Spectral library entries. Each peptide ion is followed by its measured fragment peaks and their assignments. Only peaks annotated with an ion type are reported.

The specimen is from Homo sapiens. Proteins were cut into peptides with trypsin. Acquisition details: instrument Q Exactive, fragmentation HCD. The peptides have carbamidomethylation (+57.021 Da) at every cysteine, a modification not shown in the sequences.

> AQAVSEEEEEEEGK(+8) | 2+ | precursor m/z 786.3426
101.071 3 immonium Q
102.055 3 immonium E
137.116 15 y1-18
155.127 8 y1
172.108 6 a2
183.076 32 b2-17
194.137 2 y2-18
200.103 100 b2
212.148 7 y2
241.081 3 EE-18 internal
254.113 6 b3-17
259.092 7 EE internal
271.139 71 b3
323.178 7 y3-18
341.191 15 y3
342.212 7 a4
346.123 6 SEE internal
370.124 3 EEE-18 internal
370.208 6 b4
388.133 3 EEE internal
452.222 3 y4-18
470.234 10 y4
517.173 2 EEEE internal
599.273 8 y5
642.265 3 y11-18^2
728.314 8 y6
857.358 3 y7
986.394 10 y8
1115.440 7 y9
1184.468 3 y10-18
1202.477 38 y10
1301.530 13 y11
1372.589 16 y12
Estimated probability: 0.99